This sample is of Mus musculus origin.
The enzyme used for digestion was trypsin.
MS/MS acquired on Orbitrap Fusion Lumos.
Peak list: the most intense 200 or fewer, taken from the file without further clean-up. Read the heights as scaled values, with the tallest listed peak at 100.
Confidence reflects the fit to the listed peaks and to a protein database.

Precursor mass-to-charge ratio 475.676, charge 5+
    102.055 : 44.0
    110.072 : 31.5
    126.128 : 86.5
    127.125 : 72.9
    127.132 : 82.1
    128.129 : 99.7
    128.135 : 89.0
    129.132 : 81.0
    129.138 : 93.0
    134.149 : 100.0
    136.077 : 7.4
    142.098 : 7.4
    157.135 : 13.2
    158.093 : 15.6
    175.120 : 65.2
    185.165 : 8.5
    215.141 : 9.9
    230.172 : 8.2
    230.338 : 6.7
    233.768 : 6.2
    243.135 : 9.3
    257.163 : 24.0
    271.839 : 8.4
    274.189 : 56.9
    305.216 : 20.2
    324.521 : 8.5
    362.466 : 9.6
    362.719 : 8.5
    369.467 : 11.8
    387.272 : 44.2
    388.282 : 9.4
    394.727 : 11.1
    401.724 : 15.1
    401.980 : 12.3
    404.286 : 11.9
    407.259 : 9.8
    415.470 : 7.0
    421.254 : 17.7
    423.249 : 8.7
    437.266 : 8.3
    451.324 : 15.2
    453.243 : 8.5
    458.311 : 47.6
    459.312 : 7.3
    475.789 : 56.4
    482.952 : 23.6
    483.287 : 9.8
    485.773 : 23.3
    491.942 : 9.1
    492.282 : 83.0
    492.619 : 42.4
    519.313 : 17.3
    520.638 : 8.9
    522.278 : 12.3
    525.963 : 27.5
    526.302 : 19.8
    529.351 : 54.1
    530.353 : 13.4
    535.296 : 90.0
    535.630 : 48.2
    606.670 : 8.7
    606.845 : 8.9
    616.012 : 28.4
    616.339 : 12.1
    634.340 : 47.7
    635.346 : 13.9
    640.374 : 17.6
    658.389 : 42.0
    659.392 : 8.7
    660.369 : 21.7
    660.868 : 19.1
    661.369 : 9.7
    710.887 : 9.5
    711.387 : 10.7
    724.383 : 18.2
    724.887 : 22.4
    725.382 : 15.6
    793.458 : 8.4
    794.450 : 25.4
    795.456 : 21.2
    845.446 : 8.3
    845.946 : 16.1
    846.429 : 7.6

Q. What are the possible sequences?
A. [+304.2071]-VDDDRK[+304.2071]HEIEAAIVR [99%]

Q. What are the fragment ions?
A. y1 175.120, y2 274.189, y3 387.272, y4 458.311, y5 529.351, y6 658.389, b1 404.286, b2 519.313, b3 634.340, b5 2+ 453.243, b7 3+ 492.282, b8 3+ 535.296, b10 3+ 616.012, y1-NH3 158.093, y2-NH3 257.163, y6-H2O 640.374, internal EI-CO 215.141, internal EI 243.135, imm. E 102.055, imm. H 110.072, intact tag 305.216, tag reporter 126.128, tag reporter 127.125, tag reporter 127.132, tag reporter 128.129, tag reporter 128.135, tag reporter 129.132, tag reporter 129.138, tag reporter 134.149, y4 M+1 459.312, b7 3+ M+1 492.619, y5 M+1 530.353, b8 3+ M+1 535.630, b3 M+1 635.346, y6 M+1 659.392

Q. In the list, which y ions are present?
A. y1, y2, y3, y4, y5 and y6.

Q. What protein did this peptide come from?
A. Cullin-3 (Cul3, Q9JLV5), residues 695 to 709 (not unique: other genes encoding it, 1).